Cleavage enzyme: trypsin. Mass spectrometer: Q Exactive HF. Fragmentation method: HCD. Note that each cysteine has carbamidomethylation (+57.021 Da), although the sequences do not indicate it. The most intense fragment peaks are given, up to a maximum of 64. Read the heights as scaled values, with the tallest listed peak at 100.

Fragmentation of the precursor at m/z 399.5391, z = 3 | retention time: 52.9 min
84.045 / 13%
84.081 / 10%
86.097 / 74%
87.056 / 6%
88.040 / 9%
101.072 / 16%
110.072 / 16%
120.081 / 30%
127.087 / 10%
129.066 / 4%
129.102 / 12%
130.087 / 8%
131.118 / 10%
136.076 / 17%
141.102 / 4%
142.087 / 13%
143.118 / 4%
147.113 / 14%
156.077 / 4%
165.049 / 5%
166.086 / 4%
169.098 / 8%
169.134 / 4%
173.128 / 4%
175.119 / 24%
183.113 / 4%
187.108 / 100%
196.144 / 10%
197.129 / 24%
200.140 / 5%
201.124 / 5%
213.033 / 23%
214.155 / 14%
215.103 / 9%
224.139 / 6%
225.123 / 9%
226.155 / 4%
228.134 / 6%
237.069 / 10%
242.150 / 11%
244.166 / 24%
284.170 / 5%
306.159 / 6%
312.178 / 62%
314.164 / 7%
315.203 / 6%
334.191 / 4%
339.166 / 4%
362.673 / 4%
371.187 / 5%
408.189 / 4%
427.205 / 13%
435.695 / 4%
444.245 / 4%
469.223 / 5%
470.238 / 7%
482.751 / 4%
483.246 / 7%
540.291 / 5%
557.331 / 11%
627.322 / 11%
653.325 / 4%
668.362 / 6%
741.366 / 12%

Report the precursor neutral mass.
1195.595 Da, obtained as 3 × (m/z − 1.00728).

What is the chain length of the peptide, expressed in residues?
The peptide is 10 residues long.

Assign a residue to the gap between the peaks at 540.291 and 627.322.
A gap of 87.031 fits serine (S), residue mass 87.032.

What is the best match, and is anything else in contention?
1. DVQLNSLDHR - 99%

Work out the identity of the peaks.
84.05	immonium Q-17
86.10	immonium L/I
87.06	immonium N
88.04	a1
101.07	immonium Q
110.07	immonium H
173.13	internal-SL-28
175.12	y1
183.11	internal-SL-18
187.11	a2
200.14	internal-VQ-28
201.12	internal-SL
214.16	internal-QL-28
215.10	b2
228.13	internal-VQ
242.15	internal-QL
312.18	y2
314.16	y5^2
362.67	y6-17^2
371.19	y6^2
427.21	y3
482.75	y8-18^2
483.25	y8-17^2
540.29	y4
627.32	y5
741.37	y6

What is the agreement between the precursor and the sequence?
Calculated m/z 399.5388 implies an error of +0.8 ppm.

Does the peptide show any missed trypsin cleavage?
There are none.

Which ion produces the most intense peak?
What appears at m/z 187.108 is a2, namely the first 2 residues (DV), charge 1+, minus CO.

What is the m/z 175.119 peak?
For m/z 175.119, the assignment is y1: the last residue (R), charge 1+.